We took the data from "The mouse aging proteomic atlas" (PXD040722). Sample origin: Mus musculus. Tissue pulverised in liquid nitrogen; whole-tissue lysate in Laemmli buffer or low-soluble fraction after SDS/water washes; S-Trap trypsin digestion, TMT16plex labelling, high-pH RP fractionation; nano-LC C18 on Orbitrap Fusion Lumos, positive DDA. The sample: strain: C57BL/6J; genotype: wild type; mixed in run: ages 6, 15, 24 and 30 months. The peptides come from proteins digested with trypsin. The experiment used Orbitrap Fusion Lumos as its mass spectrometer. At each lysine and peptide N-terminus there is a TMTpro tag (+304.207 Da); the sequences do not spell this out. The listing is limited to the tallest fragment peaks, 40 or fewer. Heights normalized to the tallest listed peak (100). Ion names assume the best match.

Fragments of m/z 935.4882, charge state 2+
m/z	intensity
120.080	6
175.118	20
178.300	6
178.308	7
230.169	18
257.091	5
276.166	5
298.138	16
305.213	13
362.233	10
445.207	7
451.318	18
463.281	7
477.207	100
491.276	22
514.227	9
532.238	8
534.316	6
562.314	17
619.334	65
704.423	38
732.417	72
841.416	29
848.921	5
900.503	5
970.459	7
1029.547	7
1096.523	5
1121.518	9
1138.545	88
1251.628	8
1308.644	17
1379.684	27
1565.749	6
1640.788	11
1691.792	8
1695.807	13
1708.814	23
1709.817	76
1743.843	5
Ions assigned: 120.080 -> immonium F, 175.118 -> y_1, 276.166 -> y_2, 298.138 -> int PAE, 305.213 -> whole tag, 362.233 -> b_1, 445.207 -> int PAEF, 463.281 -> a_2, 477.207 -> y_3-NH3, 491.276 -> b_2, 532.238 -> int PAEFS, 534.316 -> a_3, 562.314 -> b_3, 619.334 -> b_4, 704.423 -> a_5, 732.417 -> b_5, 841.416 -> y_6, 900.503 -> b_7, 970.459 -> y_7, 1029.547 -> b_8, 1121.518 -> y_9-NH3, 1138.545 -> y_9, 1251.628 -> y_10, 1308.644 -> y_11, 1379.684 -> y_12
Rank 1: GEAGIPAEFSIW[+31.9898]TR, 90%
Mods: dioxidation on W12
Elemental formula: C78[13C]7H129N19[15N]2O26
Monoisotopic mass: 1868.9593 Da
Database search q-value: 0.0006
From protein: Filamin-B (Flnb, Q80X90)
Position in protein: 2206-2219
Taxon: Mus musculus
Observed mass: 1868.962 Da
Residues whose order the peaks leave open: P6-A7, F9-W12